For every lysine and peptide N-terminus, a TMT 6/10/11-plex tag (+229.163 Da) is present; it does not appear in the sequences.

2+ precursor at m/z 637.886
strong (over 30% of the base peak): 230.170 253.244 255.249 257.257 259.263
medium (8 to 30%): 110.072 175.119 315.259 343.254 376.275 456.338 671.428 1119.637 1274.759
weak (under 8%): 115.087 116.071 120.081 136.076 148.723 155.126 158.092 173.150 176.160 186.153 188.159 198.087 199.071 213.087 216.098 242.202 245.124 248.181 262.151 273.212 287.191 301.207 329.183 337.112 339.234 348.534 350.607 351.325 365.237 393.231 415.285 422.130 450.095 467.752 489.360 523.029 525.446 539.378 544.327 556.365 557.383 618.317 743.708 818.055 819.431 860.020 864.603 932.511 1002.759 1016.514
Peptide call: LITNLTQSR
Probability correct: 90%
Mods: only the fixed ones | Calculated monoisotopic mass: 1273.7557 Da | Explained intensity: 29% | Bonds covered: 6 of 8 | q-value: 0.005 | Species: Pisum sativum | Measured neutral mass: 1273.757 Da
Explained peaks:
m/z 230.17: tag ion
m/z 1274.76: precursor
m/z 343.25: b1
m/z 315.26: a1
m/z 671.43: b4
m/z 175.12: y1
m/z 456.34: b2
m/z 819.43: y7
m/z 158.09: y1-NH3
m/z 557.38: b3
m/z 932.51: y8
m/z 539.38: b3-H2O
m/z 262.15: y2
m/z 245.12: y2-NH3

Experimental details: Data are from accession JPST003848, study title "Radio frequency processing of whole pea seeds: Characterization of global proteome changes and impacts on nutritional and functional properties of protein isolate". Sample: Lathyrus oleraceus subsp. oleraceus. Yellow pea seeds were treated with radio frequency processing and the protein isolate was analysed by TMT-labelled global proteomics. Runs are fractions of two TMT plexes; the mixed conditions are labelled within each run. Recorded for this sample: material: seed protein isolate. The proteins had been digested by trypsin. The instrument in this experiment was Q Exactive.